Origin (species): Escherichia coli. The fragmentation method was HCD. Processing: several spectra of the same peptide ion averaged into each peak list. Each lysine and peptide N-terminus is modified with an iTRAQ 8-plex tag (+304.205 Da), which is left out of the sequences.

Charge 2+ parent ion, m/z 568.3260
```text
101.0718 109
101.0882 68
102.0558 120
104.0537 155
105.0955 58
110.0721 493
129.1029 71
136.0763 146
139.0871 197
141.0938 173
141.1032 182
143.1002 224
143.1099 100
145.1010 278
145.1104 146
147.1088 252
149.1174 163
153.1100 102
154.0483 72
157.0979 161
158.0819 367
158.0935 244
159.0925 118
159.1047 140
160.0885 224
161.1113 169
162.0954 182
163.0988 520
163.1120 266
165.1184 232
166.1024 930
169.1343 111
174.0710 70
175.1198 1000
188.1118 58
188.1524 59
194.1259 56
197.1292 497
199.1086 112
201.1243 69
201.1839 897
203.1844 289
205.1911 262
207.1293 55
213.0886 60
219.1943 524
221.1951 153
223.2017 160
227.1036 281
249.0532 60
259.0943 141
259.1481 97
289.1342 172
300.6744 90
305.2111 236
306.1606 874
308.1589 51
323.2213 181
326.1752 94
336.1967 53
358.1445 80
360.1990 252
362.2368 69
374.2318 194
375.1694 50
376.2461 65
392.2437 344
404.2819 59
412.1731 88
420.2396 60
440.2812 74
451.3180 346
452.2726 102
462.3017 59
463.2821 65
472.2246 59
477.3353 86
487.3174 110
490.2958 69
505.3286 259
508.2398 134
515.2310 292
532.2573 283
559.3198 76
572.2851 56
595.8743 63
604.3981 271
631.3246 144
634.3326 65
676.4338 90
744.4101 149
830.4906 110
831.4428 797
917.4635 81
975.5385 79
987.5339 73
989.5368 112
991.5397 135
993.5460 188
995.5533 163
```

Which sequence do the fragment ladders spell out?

Given a precursor m/z of 568.3260 and a charge of 2+, the neutral mass equals 1134.637 Da.

The y ions, taken from the C-terminus, build up from water plus a proton (19.018):
y1 175.1198: +156.1020 = R
y2 306.1606: +131.0408 = M
y4 532.2573: +226.0967 = a mass that would fit E + P
y5 631.3246: +99.0673 = V
y6 744.4101: +113.0855 = L/I
Remainder from the last y ion to MH+: 391.23 = S with the terminal +304.21

Starting from a proton (1.007), the b series reads from the N-terminus:
b1 392.2437: +391.2364 = S with the terminal +304.21
b2 505.3286: +113.0849 = L/I
b3 604.3981: +99.0695 = V
b5 830.4906: +226.0925 = a mass that would fit E + P
End of the b ladder to MH+ - H2O: 287.14 = a mass that would fit M + R, or T + W

Result: SLV[gap 226.0925]MR, incomplete where a mass is shown. L = Leu or Ile.

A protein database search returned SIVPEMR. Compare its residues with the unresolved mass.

PE accounts for the 226.0925 gap (calc. 226.095).
Calculated mass 1134.637 Da; observed 1134.637 Da.

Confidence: near certain, 99%
Ion assignments: imm(E) 102.0558, imm(M) 104.0537, y1-NH3 158.0935, y1 175.1198, y2-NH3 289.1342, cleaved tag 305.2111, y2 306.1606, internal-VPE-H2O 308.1589, internal-VPE 326.1752, internal-PEM 358.1445, b1 392.2437, a2 477.3353, b2-H2O 487.3174, b2 505.3286, y4-NH3 515.2310, y4 532.2573, parent-H2O^2+ 559.3198, b3 604.3981, y5 631.3246, y6 744.4101, b5 830.4906